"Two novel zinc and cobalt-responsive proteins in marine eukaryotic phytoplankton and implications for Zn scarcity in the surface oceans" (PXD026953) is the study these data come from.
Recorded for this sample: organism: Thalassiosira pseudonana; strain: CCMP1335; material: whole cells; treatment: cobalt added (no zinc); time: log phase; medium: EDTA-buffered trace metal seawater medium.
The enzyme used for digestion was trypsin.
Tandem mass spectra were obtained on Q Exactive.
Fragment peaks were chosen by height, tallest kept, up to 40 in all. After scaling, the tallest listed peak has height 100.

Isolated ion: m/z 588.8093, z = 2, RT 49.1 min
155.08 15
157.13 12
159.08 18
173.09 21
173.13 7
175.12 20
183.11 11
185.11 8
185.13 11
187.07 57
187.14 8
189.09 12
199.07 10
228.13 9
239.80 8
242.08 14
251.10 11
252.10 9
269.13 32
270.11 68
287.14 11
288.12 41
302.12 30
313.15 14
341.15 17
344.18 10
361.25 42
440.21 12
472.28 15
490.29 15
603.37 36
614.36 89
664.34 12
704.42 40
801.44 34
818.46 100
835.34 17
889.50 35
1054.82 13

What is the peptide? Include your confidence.
ADTANTLETIK, probability 0.99

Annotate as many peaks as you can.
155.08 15 int. TA-H2O
157.13 12 unknown
159.08 18 a2
173.09 21 int. TA
173.13 7 unknown
175.12 20 unknown
183.11 11 unknown
185.11 8 unknown
185.13 11 unknown
187.07 57 b2
187.14 8 unknown
189.09 12 unknown
199.07 10 unknown
228.13 9 unknown
239.80 8 unknown
242.08 14 unknown
251.10 11 unknown
252.10 9 unknown
269.13 32 int. TAN-H2O
270.11 68 b3-H2O
287.14 11 int. TAN
288.12 41 b3
302.12 30 unknown
313.15 14 unknown
341.15 17 b4-H2O
344.18 10 int. TLE
361.25 42 y3
440.21 12 unknown
472.28 15 y4-H2O
490.29 15 y4
603.37 36 y5
614.36 89 unknown
664.34 12 unknown
704.42 40 y6
801.44 34 y7-NH3
818.46 100 y7
835.34 17 unknown
889.50 35 y8
1054.82 13 unknown

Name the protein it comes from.
Threonine synthase (THAPSDRAFT_269704, B8CBR8, Thalassiosira pseudonana), residues 373 to 383.

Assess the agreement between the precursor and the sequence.
m/z calculated: 588.8090. Resulting error: +0.6 ppm.

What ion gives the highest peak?
m/z 818.46: y7, the last 7 residues (NTLETIK), charge 1+.

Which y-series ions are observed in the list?
y3, y4, y5, y6, y7 and y8.